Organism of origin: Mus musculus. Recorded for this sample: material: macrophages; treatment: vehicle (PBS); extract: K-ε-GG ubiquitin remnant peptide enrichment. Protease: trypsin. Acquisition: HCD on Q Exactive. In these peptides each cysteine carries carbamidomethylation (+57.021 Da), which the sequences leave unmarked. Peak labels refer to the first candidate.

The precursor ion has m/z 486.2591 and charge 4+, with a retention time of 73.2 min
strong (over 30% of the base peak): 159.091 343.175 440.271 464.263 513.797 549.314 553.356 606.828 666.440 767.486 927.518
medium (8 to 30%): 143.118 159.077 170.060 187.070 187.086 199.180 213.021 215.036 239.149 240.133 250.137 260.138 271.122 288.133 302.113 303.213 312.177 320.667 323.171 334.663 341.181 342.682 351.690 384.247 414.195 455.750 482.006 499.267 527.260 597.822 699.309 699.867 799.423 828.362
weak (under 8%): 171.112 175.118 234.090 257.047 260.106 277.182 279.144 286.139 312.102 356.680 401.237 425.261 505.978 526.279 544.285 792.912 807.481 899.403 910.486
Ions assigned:
303.213 → y2
440.271 → y3
553.356 → y4
277.182 → y4++
666.440 → y5
767.486 → y6
384.247 → y6++
927.518 → y7
464.263 → y7++
513.797 → y8++
549.314 → y9++
606.828 → y10++
699.867 → y11++
792.912 → y12++
544.285 → b4
910.486 → y7-NH3
455.750 → y7-NH3++
597.822 → y10-H2O++
239.149 → b2-H2O
240.133 → b2-NH3
341.181 → b3-NH3
526.279 → b4-H2O
527.260 → b4-NH3
356.680 → b5-H2O++
828.362 → b6-NH3
414.195 → b6-H2O++
899.403 → b7-NH3
482.006 → parent-NH3++++
143.118 → int AV-CO
159.077 → int DA-CO
171.112 → int AV
187.070 → int DA
260.106 → int VC
260.138 → int TW-CO
286.139 → int DAV
288.133 → int TW
302.113 → int WD
159.091 → immonium W
Candidates: {"QKTWWDAVCTLIHRK": "99%"}
Modified residues: only the fixed ones
Error: +1.5 ppm
Explained intensity: 76%
Organism: Mus musculus